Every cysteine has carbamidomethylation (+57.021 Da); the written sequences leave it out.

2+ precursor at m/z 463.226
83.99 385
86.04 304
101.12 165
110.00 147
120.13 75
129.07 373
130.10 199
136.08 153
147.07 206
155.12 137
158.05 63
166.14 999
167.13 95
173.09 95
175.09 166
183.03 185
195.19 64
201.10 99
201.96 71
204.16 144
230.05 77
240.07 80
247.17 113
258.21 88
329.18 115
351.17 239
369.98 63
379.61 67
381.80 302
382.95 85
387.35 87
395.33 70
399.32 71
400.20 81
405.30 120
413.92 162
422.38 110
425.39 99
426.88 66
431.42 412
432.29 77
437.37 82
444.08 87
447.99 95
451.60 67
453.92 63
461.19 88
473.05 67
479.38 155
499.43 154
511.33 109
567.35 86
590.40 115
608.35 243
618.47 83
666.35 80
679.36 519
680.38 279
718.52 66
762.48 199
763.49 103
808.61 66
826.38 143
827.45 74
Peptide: VM(ox)AEQFGK
Match probability: 99%
Modified residues: oxidation on M2 | Molecular formula: C40H64N10O13S | Monoisotopic mass: 924.4375 Da | Intensity explained: 29% | Bonds covered: 7 of 7 | Precursor neutral mass: 924.437 Da | Residues whose order the peaks leave open: none
Annotation: y(6) at 679.36, y(1)-H2O at 129.07, y(6) isotope at 680.38, y(5) at 608.35, y(3) at 351.17, y(1) at 147.07, y(7)++ at 413.92, y(4) at 479.38, y(2) at 204.16, y(7) at 826.38, b(2) at 247.17, b(2)-NH3 at 230.05, imm F at 120.13, y(7) isotope at 827.45

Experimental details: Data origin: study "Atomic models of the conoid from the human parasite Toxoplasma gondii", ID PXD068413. Sample from Toxoplasma gondii. Protease: trypsin. The data come from Orbitrap Eclipse. Fragment masses are of low resolution, good to about 0.5 m/z.